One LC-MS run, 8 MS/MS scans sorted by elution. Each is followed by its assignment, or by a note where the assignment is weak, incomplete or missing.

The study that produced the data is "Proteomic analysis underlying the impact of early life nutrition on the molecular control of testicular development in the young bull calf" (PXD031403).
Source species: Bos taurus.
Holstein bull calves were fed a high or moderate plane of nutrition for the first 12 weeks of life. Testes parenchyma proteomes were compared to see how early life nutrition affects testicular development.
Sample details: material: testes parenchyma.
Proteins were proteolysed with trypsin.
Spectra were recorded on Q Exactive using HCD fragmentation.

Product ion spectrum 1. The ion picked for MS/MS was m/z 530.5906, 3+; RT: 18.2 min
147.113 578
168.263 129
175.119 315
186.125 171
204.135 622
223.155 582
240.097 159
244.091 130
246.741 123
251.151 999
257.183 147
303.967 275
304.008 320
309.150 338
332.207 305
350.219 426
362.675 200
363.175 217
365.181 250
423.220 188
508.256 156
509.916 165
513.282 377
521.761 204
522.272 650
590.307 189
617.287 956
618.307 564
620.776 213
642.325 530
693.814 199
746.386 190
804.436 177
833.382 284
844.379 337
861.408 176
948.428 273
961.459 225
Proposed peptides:
1) HLVYESDQNK(cam)DGK: likely
Explained peaks: y1 147.113 | y2-H2O 186.125 | y2 204.135 | a2 223.155 | int(DQ) 244.091 | b2 251.151 | b3-H2O 332.207 | b3 350.219 | b6++ 365.181 | b4 513.282 | y10++ 620.776 | b5 642.325 | b11++ 693.814 | y6 746.386 | b7 844.379 | y7 861.408 | y8 948.428

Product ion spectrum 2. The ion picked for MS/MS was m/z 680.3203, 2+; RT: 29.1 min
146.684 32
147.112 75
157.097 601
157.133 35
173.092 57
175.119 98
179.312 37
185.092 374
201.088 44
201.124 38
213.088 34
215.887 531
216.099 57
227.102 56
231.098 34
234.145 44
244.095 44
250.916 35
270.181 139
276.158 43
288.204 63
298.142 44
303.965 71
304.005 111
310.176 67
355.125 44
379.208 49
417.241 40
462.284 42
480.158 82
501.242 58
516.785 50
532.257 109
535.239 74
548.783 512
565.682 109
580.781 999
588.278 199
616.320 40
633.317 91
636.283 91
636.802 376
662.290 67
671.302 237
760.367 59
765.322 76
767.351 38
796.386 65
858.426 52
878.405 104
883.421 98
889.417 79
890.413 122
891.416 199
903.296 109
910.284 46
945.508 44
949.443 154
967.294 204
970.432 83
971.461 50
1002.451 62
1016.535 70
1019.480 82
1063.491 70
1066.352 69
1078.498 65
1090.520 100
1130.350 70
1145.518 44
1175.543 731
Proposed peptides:
1) SPPEALETSEGDK: near certain
Species: Bos taurus
Explained peaks: y1 147.112 | a2 157.097 | b2 185.092 | int(PEA) 298.142 | y5 535.239 | y11++ 588.278 | y6 636.283 | y12++ 636.802 | precursor-H2O++ 671.302 | y7 765.322 | y8 878.405 | y9 949.443 | y10 1078.498 | y11 1175.543

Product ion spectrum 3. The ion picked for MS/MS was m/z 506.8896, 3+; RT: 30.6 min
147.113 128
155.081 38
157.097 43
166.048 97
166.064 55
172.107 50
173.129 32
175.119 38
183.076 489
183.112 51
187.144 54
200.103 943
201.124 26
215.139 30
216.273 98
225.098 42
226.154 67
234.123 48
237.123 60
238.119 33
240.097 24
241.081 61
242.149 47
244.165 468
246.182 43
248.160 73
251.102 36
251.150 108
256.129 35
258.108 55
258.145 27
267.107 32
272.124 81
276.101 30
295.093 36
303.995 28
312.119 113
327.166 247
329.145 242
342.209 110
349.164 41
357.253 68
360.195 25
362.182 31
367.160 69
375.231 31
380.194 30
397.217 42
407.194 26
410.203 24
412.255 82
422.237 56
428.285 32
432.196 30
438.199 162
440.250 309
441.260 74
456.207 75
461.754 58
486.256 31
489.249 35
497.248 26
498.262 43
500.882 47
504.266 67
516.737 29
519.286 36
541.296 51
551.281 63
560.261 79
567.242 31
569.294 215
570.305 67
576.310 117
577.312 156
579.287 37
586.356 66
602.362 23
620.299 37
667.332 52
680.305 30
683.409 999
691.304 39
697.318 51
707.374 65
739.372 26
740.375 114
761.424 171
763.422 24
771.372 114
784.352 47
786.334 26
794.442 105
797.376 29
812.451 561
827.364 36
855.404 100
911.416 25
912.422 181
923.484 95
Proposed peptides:
1) HSFDTFSHQRPC(cam): likely
Explained peaks: b2 225.098 | y4-NH3++ 272.124 | y2 276.101 | y5++ 349.164 | precursor-H2O+++ 500.882 | y8++ 516.737 | y4 560.261 | y11++ 691.304 | y5 697.318 | y6 784.352

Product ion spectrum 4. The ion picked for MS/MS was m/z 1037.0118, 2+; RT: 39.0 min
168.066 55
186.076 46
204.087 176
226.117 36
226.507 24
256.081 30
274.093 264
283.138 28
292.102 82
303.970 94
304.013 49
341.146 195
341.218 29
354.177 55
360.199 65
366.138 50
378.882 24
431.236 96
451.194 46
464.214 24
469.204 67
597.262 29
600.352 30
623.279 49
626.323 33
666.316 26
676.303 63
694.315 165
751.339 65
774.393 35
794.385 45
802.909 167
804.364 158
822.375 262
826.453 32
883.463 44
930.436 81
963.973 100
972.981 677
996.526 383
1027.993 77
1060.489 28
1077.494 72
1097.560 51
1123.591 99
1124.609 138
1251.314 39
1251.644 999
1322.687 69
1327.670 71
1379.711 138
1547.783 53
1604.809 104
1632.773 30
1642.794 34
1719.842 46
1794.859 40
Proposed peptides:
1) GAPGADGPAGAPGTP(ox)GPQGIAGQR: very likely
Species: Bos taurus
Explained peaks: b3 226.117 | b4 283.138 | int(PGAD) 341.146 | b5 354.177 | y3 360.199 | y4 431.236 | b6-H2O 451.194 | b6 469.204 | b8 623.279 | y13++ 626.323 | a9 666.316 | b9-H2O 676.303 | b9 694.315 | b10 751.339 | y17++ 774.393 | y18-NH3++ 794.385 | y18++ 802.909 | b11-H2O 804.364 | b11 822.375 | y8 826.453 | y9 883.463 | y22-H2O++ 963.973 | y22++ 972.981 | y10 996.526 | precursor-H2O++ 1027.993 | b14 1077.494 | y11 1097.560 | y13 1251.644 | y14 1322.687 | y15 1379.711 | y17 1547.783 | y18 1604.809 | b20 1642.794 | y19 1719.842

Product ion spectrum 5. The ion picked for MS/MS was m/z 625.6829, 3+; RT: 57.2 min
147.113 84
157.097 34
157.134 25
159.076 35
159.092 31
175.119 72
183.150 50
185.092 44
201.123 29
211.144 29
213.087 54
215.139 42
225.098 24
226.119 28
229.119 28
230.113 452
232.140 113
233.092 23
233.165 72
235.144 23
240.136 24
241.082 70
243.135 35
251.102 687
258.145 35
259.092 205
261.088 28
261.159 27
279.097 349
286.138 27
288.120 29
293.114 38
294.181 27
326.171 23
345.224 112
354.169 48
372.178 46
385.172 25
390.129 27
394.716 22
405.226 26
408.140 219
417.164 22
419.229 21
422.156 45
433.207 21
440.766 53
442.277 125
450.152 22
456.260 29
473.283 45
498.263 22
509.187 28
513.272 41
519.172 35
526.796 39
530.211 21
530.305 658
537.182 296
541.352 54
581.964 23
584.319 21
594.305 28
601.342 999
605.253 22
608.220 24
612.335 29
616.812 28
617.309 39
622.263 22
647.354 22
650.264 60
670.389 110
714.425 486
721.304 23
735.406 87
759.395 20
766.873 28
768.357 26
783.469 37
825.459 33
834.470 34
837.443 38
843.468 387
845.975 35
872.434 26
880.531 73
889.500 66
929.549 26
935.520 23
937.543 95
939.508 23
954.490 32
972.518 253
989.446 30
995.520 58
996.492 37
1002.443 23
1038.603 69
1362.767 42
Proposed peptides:
1) PSAEKPQVTGPIEVPVAR: very likely
Species: Bos taurus
Explained peaks: a2 157.097 | y1 175.119 | b2 185.092 | y3 345.224 | b4 385.172 | b8++ 419.229 | y8++ 440.766 | y4 442.277 | b10++ 498.263 | b5 513.272 | y5 541.352 | y6 670.389 | y7 783.469 | b8 837.443 | y16++ 845.975 | y8 880.531 | y17++ 889.500 | y9 937.543 | b10 995.520 | y10 1038.603 | y13 1362.767

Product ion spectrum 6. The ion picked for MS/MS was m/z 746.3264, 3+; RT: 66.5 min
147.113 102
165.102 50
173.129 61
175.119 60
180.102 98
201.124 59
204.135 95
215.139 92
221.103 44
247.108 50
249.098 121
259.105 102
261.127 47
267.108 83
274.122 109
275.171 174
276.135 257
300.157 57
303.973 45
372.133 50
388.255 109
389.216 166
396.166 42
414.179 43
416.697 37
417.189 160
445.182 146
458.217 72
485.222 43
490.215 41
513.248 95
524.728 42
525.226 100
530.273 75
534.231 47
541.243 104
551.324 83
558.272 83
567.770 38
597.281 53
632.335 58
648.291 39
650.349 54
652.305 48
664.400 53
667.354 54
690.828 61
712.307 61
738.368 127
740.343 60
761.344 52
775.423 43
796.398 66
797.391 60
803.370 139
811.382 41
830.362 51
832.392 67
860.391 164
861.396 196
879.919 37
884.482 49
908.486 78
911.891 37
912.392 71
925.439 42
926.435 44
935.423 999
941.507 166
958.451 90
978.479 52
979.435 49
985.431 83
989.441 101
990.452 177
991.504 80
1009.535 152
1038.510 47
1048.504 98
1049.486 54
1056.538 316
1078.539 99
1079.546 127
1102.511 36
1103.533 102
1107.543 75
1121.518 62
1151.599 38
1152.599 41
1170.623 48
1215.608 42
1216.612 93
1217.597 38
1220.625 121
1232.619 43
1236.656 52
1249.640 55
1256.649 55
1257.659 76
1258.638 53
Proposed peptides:
1) EHFYATNDHYFVDQYMR via the M+1 peak: very likely
Species: Bos taurus
Explained peaks: y1 175.119 | b2-H2O 249.098 | b2 267.108 | b3-H2O 396.166 | b3 414.179 | y4 597.281 | y5 712.307 | y6 811.382 | y13++ 830.362 | y14++ 911.891 | y14++ isotope 912.392 | y7 958.451 | y15++ 985.431 | y8 1121.518

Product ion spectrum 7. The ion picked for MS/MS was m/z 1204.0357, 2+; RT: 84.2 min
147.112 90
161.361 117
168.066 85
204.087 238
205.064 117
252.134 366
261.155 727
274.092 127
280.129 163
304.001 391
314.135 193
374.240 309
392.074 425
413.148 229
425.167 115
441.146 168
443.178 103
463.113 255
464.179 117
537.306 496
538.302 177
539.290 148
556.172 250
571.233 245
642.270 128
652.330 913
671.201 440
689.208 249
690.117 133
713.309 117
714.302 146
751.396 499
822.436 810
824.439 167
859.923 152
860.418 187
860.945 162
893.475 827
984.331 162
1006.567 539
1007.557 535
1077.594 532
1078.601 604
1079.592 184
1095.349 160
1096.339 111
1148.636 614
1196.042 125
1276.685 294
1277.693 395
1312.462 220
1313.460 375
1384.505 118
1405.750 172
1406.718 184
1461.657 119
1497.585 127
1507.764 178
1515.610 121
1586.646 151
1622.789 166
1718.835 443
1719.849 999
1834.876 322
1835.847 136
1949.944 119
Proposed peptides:
1) EPAC(cam)DDPDTEQ(deam)AALAAVDYINK: very likely
Species: Bos taurus
Explained peaks: y1 147.112 | y2 261.155 | b3-H2O 280.129 | int(PDT) 314.135 | y3 374.240 | int(PDTE) 443.178 | y4 537.306 | y5 652.330 | y6 751.396 | y7 822.436 | y16++ 860.418 | y8 893.475 | y9 1006.567 | y10 1077.594 | y10 isotope 1078.601 | y11 1148.636 | y12 1277.693 | b12-H2O 1312.462 | b12-NH3 1313.460 | b13-NH3 1384.505 | y13 1406.718 | b14-NH3 1497.585 | y14 1507.764 | y15 1622.789 | y16 1719.849 | y17 1834.876

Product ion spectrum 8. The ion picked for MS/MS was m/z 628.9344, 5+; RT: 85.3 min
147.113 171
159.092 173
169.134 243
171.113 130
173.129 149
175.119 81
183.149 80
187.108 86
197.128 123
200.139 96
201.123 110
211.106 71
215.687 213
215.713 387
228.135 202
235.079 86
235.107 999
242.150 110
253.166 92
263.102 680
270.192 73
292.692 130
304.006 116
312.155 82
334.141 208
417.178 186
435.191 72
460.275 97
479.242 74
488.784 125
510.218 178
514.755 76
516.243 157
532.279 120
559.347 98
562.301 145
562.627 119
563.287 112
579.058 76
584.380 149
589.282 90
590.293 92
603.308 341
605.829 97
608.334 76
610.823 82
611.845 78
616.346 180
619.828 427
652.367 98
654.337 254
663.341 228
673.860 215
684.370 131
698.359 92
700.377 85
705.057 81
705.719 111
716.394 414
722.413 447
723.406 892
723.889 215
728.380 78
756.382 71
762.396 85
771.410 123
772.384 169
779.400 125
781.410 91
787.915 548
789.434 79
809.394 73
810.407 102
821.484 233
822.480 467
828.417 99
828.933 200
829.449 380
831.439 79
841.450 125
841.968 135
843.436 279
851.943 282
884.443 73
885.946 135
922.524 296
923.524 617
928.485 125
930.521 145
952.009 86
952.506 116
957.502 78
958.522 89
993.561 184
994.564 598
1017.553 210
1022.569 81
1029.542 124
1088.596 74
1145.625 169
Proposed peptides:
1) PVDLSK(cm)WSGPLSLQEVDERPQHPLQVK: likely
Explained peaks: y1 147.113 | imm(W) 159.092 | a2 169.134 | b2 197.128 | y5++ 292.692 | b3 312.155 | b9++ 514.755 | b10++ 563.287 | y5 584.380 | b11-H2O++ 610.823 | y10++ 616.346 | b11++ 619.828 | b12-H2O++ 654.337 | b12++ 663.341 | y11++ 673.860 | b6 698.359 | y18+++ 705.057 | y12++ 723.406 | y13-NH3++ 779.400 | y13++ 787.915 | y14-NH3++ 843.436 | y14++ 851.943 | b7 884.443 | y16++ 952.009 | y16++ isotope 952.506